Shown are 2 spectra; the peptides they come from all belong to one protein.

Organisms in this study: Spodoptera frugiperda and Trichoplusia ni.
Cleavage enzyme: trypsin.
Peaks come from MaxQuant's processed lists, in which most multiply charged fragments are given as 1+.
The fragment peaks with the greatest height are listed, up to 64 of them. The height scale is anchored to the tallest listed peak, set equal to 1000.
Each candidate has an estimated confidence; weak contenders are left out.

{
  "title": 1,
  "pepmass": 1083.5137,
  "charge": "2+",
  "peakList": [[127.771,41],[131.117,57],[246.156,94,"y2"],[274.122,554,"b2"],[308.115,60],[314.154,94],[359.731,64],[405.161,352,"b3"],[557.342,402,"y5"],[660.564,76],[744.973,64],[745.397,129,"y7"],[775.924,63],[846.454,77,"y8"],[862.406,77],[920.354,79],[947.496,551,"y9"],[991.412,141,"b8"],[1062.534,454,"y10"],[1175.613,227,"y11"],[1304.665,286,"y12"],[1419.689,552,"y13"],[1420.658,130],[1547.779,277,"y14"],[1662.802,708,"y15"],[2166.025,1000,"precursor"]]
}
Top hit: LC(+57.02)MVDKDELDTTGMPLTAR - 99%

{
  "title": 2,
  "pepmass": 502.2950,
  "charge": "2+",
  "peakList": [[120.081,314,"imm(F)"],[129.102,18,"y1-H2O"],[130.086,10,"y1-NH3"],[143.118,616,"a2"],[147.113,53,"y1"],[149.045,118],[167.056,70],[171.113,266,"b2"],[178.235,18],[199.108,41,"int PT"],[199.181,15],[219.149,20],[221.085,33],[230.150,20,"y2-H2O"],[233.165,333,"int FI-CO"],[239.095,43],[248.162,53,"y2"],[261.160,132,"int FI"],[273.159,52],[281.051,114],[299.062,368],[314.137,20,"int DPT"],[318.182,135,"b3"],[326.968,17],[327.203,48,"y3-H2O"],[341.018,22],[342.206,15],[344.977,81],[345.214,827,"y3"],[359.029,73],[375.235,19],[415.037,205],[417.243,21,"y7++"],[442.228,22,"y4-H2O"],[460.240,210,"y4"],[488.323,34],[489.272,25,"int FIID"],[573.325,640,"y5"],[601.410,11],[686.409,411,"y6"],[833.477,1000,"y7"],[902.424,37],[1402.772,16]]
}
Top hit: AVFIIDPTK - 99%

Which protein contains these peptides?
1-Cys peroxiredoxin (LOC113495619, A0A7E5VPM0, Trichoplusia ni).

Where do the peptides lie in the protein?
LCMVDKDELDTTGMPLTAR (111-129), AVFIIDPTK (130-138).

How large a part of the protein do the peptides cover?
Residues covered: 28; residues in the protein: 223; coverage: 13%.